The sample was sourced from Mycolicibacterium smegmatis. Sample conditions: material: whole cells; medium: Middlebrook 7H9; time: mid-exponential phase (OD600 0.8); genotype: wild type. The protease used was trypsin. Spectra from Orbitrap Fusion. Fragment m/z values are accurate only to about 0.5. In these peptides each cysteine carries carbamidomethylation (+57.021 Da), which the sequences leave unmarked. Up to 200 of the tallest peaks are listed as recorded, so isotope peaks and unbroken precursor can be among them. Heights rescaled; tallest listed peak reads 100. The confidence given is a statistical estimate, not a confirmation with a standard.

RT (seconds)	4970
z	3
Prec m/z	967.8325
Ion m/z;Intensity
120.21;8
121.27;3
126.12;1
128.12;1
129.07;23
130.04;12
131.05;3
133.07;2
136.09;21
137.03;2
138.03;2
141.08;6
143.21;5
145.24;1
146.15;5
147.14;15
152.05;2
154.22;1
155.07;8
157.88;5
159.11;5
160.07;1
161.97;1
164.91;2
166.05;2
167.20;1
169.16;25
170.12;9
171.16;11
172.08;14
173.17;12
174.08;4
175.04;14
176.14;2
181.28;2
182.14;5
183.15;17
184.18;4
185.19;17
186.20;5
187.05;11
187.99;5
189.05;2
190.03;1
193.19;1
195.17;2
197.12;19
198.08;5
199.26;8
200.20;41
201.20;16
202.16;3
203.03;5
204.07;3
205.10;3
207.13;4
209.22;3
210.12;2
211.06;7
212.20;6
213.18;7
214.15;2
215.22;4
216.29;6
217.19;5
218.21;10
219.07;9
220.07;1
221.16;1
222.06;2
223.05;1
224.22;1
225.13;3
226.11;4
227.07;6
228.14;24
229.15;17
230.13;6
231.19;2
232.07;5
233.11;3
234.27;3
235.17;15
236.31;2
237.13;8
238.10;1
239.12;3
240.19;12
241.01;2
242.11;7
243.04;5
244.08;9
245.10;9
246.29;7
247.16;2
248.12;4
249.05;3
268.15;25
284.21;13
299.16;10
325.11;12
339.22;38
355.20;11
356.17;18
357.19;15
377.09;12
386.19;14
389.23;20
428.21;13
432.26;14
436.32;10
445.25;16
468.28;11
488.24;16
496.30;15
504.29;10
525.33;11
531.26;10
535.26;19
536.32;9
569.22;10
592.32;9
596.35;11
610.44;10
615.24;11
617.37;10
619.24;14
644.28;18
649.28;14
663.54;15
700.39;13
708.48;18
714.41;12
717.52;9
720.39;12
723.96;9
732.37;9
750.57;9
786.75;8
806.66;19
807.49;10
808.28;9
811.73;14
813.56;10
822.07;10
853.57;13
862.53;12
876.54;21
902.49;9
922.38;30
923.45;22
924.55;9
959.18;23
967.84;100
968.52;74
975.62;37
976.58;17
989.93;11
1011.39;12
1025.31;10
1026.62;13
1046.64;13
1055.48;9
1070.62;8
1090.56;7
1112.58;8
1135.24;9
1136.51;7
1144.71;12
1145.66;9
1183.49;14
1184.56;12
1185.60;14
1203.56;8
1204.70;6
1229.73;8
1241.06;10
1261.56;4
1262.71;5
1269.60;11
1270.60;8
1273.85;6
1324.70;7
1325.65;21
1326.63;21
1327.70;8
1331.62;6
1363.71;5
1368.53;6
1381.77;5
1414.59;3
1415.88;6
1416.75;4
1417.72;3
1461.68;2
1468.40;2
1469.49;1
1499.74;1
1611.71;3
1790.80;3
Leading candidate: VAVFAVGEKAEQAQAAGADIVGSDDLIEK (90%)
PTMs: none | Molecular formula: C126H205N33O45 | Monoisotopic mass: 2900.4767 Da | Precursor error: -0.4 ppm | Bond coverage: 13 of 28 | Source protein: Large ribosomal subunit protein uL1 (rplA, A0QS46) | Observed mass: 2900.476 Da | Residues whose order the peaks leave open: V1-A2, V3-A5, V6-G7, E8-Q12, A13-A15, G17-A18, D19-I20, G22-S23, D25-L26, I27-E28
Fragment assignments: 147.14 [y1]; 389.23 [y3]; 195.17 [y3^2]; 617.37 [y5]; 732.37 [y6]; 876.54 [y8]; 975.62 [y9]; 1203.56 [y11]; 1331.62 [y13]; 171.16 [b2]; 488.24 [b5]; 644.28 [b7]; 1229.73 [b12]; 1499.74 [b15]; 750.57 [b15^2]; 129.07 [y1-H2O]; 714.41 [y6-H2O]; 1070.62 [y10-H2O]; 143.21 [a2]; 120.21 [Imm-F]; 976.58 [y9 iso1]; 1204.70 [y11 iso1]